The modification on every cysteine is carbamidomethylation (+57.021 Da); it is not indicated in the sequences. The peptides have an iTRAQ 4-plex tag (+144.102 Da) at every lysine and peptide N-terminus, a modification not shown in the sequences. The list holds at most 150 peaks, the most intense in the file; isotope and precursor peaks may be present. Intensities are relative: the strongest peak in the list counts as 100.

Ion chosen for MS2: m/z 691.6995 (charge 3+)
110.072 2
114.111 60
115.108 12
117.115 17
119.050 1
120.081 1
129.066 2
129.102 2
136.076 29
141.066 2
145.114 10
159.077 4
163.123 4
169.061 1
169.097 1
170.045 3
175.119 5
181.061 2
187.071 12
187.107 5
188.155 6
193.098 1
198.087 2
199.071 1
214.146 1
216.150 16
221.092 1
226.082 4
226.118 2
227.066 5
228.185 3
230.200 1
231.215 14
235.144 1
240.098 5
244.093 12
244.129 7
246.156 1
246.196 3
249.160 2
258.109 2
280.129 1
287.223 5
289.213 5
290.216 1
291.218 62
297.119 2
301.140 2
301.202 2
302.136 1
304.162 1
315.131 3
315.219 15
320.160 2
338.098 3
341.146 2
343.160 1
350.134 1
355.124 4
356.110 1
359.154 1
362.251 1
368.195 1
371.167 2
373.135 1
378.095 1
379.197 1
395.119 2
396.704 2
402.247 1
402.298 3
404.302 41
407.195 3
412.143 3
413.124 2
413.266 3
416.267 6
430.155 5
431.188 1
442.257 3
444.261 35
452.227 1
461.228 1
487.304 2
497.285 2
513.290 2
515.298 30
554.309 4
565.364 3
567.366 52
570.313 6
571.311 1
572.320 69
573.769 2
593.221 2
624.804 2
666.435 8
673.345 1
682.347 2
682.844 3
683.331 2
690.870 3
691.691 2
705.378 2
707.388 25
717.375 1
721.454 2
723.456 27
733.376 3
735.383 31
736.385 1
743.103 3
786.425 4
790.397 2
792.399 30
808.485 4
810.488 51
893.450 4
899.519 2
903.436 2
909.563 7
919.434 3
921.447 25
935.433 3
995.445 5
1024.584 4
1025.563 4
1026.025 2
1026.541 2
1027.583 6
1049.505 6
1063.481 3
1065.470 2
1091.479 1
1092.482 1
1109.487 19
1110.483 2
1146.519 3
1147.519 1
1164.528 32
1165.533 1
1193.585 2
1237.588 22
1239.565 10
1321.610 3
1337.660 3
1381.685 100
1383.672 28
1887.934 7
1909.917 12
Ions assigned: 291.218 is y1+ +K | 404.302 is y2+ +L | 567.366 is y3+ +Y | 666.435 is y4+ +V | 723.456 is y5+ +G | 810.488 is y6+ +S | 909.563 is y7+ +V | 1024.584 is y8+ +D | 216.150 is b1+ +A | 315.219 is b2+ +V | 444.261 is b3+ +E | 515.298 is b4+ +A | 572.320 is b5+ +G | 735.383 is b6+ +Y | 792.399 is b7+ +G | 921.447 is b8+ +E | 1049.505 is b9+ +Q | 1164.528 is b10+ +D | 497.285 is b4-H2O+ | 554.309 is b5-H2O+ | 717.375 is b6-H2O+ | 903.436 is b8-H2O+ | 1146.519 is b10-H2O+ | 188.155 is a1+ | 287.223 is a2+ | 416.267 is a3+ | 487.304 is a4+ | 707.388 is a6+ | 893.450 is a8+ | 129.066 is internal-AG | 159.077 is internal-GE-CO | 169.061 is internal-GE-H2O | 169.097 is internal-VS-H2O | 187.071 is internal-GE | 187.107 is internal-VS | 193.098 is internal-GY-CO | 221.092 is internal-GY | 226.118 is internal-VSG-H2O | 240.098 is internal-EQ-H2O | 244.093 is internal-QD | 244.129 is internal-VSG | 258.109 is internal-EQ | 297.119 is internal-GEQ-H2O | 302.136 is internal-DVS | 315.131 is internal-GEQ | 320.160 is internal-GVY | 350.134 is internal-YGE | 373.135 is internal-EQD | 407.195 is internal-SGVY | 136.076 is Imm-Y | 114.111 is tag reporter | 115.108 is tag reporter | 117.115 is tag reporter | 736.385 is b6+ 13C | 1147.519 is b10-H2O+ 13C | 1165.533 is b10+ 13C
Suggested sequence: AVEAGYGEQDVSGVYLK
Certainty: secure, 99%
Also possible: none
Modified residues: only the fixed ones
Chemical formula: C87[13C]6H145N21[15N]2O30
Theoretical neutral mass: 2072.0670 Da
Error: +4.7 ppm
Bonds covered: 16 of 16
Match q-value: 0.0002
Observed mass: 2072.077 Da

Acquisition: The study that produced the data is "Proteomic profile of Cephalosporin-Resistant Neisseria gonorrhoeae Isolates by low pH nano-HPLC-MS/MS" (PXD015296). The sample derives from Neisseria gonorrhoeae. Experimental condition: material: cells; medium: GC agar; time: 20 h growth; extract: whole-cell lysate, tryptic peptides; itraq channels: reference strain ATCC 49226 (114) and three cephalosporin-resistant clinical isolates (115, 116, 117). Peptides were generated by digestion with trypsin. The experiment used Q Exactive as its mass spectrometer.